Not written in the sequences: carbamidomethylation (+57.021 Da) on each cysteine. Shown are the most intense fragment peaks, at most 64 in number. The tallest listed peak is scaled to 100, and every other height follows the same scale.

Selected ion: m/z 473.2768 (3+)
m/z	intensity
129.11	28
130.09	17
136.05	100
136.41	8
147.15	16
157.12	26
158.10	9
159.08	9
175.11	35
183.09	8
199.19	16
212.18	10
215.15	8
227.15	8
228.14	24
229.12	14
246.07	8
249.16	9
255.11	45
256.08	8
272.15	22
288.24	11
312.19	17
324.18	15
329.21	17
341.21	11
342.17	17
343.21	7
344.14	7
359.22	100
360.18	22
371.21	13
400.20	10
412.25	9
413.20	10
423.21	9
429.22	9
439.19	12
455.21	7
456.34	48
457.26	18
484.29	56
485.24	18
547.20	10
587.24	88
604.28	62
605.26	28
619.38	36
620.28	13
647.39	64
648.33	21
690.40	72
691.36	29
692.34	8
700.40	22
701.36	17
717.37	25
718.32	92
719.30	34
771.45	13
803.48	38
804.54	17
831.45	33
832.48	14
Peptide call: RLTIYALLDSPR (confident)
Molecular formula: C64H108N18O18; Calculated mass: 1416.8089 Da; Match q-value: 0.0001; Protein match: Glucans biosynthesis protein G (mdoG, P67556); Residues whose order the peaks leave open: R1-T3, L8-D9
Annotation:
129.11	28	a1
130.09	17	unassigned
136.05	100	imm(Y)
136.41	8	y2^2
147.15	16	unassigned
157.12	26	y1-H2O
158.10	9	unassigned
159.08	9	unassigned
175.11	35	y1
183.09	8	unassigned
199.19	16	unassigned
212.18	10	unassigned
215.15	8	unassigned
227.15	8	unassigned
228.14	24	unassigned
229.12	14	unassigned
246.07	8	unassigned
249.16	9	unassigned
255.11	45	y2-NH3
256.08	8	unassigned
272.15	22	y2
288.24	11	unassigned
312.19	17	unassigned
324.18	15	b5^2
329.21	17	unassigned
341.21	11	y3-H2O
342.17	17	unassigned
343.21	7	unassigned
344.14	7	unassigned
359.22	100	y3
360.18	22	y3 13C
371.21	13	b3
400.20	10	unassigned
412.25	9	unassigned
413.20	10	unassigned
423.21	9	unassigned
429.22	9	unassigned
439.19	12	unassigned
455.21	7	unassigned
456.34	48	unassigned
457.26	18	unassigned
484.29	56	b4
485.24	18	b4 13C
547.20	10	unassigned
587.24	88	y5
604.28	62	unassigned
605.26	28	unassigned
619.38	36	unassigned
620.28	13	unassigned
647.39	64	b5
648.33	21	b5 13C
690.40	72	unassigned
691.36	29	unassigned
692.34	8	unassigned
700.40	22	y6
701.36	17	unassigned
717.37	25	unassigned
718.32	92	b6
719.30	34	b6 13C
771.45	13	y7
803.48	38	unassigned
804.54	17	unassigned
831.45	33	b7
832.48	14	b7 13C

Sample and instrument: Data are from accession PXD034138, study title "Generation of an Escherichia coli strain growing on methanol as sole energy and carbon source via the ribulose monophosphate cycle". The sample derives from Escherichia coli. Experimental condition: material: cells. The sample was digested using trypsin. Measured on Orbitrap Fusion Lumos. Fragment masses are of low resolution, good to about 0.5 m/z.